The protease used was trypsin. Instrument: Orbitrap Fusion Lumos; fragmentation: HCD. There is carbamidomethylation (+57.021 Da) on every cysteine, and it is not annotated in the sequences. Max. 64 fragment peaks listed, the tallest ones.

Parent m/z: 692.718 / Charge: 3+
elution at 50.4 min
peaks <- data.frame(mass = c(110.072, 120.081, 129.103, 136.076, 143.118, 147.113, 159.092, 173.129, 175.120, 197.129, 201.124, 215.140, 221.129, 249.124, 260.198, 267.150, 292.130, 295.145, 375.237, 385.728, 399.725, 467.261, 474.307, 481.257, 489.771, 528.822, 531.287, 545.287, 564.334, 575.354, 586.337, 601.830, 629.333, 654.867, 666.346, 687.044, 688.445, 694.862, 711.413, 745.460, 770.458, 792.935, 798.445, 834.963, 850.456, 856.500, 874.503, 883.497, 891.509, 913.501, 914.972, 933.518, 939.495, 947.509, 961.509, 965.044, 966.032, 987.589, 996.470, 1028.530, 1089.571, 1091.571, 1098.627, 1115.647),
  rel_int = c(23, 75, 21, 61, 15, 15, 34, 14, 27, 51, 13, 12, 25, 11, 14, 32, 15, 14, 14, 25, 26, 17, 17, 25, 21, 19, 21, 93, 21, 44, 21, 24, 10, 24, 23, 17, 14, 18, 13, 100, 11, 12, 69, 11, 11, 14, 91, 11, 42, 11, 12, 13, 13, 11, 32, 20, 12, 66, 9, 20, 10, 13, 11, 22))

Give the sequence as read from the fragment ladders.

Converting the precursor at m/z 692.718 (3+) to neutral mass gives 2075.132 Da.

y series read C-terminus first; origin at water plus a proton (19.018):
y1 175.120: +156.102 = R
y3 375.237: +200.117 = a gap (could be L/I + S, or T + V, in either order)
y4 474.307: +99.070 = V
y5 575.354: +101.047 = T
y6 688.445: +113.091 = L/I
y7 745.460: +57.015 = G
y8 874.503: +129.043 = E
y9 987.589: +113.086 = L/I
y10 1115.647: +128.058 = Q
Final y -> MH+: 960.49 = an open gap

b series | from N-terminus | start H+ (1.007):
b2 295.145: +294.138 = maybe F + F
b4 564.334: +269.189 = a gap (could be L/I + R, in either order)
b6 798.445: +234.111 = a gap (could be A + Y, or F + S, or H + P, in either order)
b7 961.509: +163.064 = Y
b8 1089.571: +128.062 = Q

Putting the steps together: [294.138][269.189][234.111]YQLEGLTV[200.117]R. This is not a full sequence. Each L may be isoleucine.

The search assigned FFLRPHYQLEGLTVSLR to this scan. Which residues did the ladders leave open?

- FF: calculated 294.137, observed 294.138
- LR: calculated 269.185, observed 269.189
- PH: calculated 234.112, observed 234.111
- SL: calculated 200.116, observed 200.117
The peptide's calculated mass is 2075.132 Da.

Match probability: 99%
Identified fragments:
ion	m/z
y1+	175.120
y3+	375.237
y4+	474.307
y5+	575.354
y6+	688.445
y7+	745.460
y8+	874.503
y9+	987.589
y10+	1115.647
y14++	834.963
y15++	891.509
y16++	965.044
b2+	295.145
b4+	564.334
b6+	798.445
b6++	399.725
b7+	961.509
b7++	481.257
b8+	1089.571
b8++	545.287
b9++	601.830
b10++	666.346
b11++	694.862
y8-H2O+	856.500
y10-NH3+	1098.627
a2+	267.150
a7+	933.518
prec-NH3+++	687.044
internal TV-CO	173.129
internal LT-H2O	197.129
internal TV	201.124
internal LT	215.140
internal YQ	292.130
imm H	110.072
imm F	120.081
imm Y	136.076